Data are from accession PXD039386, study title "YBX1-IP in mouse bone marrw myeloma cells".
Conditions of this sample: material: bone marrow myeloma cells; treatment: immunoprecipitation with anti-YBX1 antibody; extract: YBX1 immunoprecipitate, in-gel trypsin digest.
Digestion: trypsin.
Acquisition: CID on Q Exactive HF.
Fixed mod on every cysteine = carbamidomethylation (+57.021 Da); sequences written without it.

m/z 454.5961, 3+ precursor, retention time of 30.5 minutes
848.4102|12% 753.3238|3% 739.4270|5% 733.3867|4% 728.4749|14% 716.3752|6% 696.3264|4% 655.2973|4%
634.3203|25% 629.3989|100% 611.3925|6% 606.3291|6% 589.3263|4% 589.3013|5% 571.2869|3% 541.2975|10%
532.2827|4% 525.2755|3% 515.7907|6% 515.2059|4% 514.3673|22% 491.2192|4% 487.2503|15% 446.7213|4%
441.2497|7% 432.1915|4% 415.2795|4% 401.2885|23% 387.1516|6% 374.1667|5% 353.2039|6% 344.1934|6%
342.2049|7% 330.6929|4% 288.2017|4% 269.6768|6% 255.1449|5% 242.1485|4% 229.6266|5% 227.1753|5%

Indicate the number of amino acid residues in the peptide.
11 residues in total.

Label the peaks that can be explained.
y5+ = 629.3989 | b5+ = 634.3203 | y3+ = 401.2885 | y4+ = 514.3673 | b4+ = 487.2503 | y6+ = 728.4749 | b7+ = 848.4102 | y5-H2O+ = 611.3925 | int LL = 227.1753 | y2+ = 288.2017 | b6+ = 733.3867

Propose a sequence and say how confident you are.
- KKDDFVDLLLR | 99%

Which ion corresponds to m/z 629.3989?
Ion y5+ is the peak at m/z 629.3989: the last 5 residues (DLLLR), charge 1+.